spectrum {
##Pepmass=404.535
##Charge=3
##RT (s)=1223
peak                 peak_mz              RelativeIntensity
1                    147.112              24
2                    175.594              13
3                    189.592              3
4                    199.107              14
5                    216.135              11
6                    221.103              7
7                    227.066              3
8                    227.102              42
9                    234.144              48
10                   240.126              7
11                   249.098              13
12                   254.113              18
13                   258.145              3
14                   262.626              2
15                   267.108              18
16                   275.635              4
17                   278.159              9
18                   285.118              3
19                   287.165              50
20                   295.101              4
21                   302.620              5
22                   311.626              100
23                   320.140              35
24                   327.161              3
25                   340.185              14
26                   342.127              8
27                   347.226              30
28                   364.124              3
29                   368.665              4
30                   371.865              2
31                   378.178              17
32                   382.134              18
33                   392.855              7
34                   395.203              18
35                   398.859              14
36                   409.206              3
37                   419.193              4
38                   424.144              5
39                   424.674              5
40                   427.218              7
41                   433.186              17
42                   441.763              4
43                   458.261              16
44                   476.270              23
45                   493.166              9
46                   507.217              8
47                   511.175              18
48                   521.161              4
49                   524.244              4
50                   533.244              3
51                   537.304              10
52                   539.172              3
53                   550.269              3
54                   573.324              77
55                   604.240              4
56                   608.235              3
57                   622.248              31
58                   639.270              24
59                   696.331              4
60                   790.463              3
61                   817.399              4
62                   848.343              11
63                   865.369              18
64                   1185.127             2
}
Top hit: KEHEDPEISK (0.99)
PTMs: none
Calculated monoisotopic mass: 1210.5830 Da
Intensity explained: 87%
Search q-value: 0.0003
Precursor neutral mass: 1210.583 Da
Order not shown by the fragments: K1-E2
Peak labels:
  311.626 b5-NH3^2
  573.324 y5
  287.165 y5^2
  234.144 y2
  227.102 internal PE
  320.140 b5^2
  622.248 b5-NH3
  347.226 y3
  147.112 y1
  639.270 b5
  476.270 y4
  254.113 b4-NH3^2
  511.175 internal EHED
  267.108 internal EH
  382.134 internal HED
  865.369 b7
  395.203 b3
  433.186 b7^2
  378.178 b3-NH3
  458.261 y4-H2O
  340.185 internal PEI
  199.107 internal PE-CO
  398.859 precursor-NH3^3
  249.098 internal EH-H2O
  216.135 y2-H2O
  848.343 b7-NH3
  278.159 y5-H2O^2
  507.217 b4-NH3
  342.127 internal EDP
  427.218 internal PEIS
  424.674 b7-NH3^2
  524.244 b4
  817.399 y7
  368.665 b6^2
  189.592 b3-NH3^2
  364.124 internal HED-H2O
  533.244 b9^2
  258.145 b2
  262.626 b4^2

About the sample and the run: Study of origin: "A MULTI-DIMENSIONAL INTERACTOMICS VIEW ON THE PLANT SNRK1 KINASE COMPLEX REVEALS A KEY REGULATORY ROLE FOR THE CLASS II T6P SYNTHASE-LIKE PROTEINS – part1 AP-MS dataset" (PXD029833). Biological source: Arabidopsis thaliana. Protein digestion was performed with trypsin.